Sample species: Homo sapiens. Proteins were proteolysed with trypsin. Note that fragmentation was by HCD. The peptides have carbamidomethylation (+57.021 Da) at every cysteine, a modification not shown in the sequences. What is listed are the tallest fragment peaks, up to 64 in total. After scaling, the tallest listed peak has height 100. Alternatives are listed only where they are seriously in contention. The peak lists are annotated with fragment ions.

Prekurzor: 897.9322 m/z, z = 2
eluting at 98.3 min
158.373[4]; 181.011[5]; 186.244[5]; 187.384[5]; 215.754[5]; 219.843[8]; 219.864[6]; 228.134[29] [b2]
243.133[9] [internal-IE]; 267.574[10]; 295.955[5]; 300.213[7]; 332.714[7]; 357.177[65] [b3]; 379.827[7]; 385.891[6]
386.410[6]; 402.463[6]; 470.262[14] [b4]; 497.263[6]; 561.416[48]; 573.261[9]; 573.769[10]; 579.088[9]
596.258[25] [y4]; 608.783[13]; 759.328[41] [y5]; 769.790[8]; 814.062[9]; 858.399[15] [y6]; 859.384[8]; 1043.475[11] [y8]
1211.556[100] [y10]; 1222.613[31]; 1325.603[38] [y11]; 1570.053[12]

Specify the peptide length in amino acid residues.
It contains 15 residues.

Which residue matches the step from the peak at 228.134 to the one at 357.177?
Taking the difference yields 129.043, in agreement with glutamate (E), residue mass 129.043.

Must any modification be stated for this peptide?
Yep: carbamylation on the N-terminus.

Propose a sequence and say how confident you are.
[Carbamyl]-AIELNPANAVYFCNR [almost certain, 99%]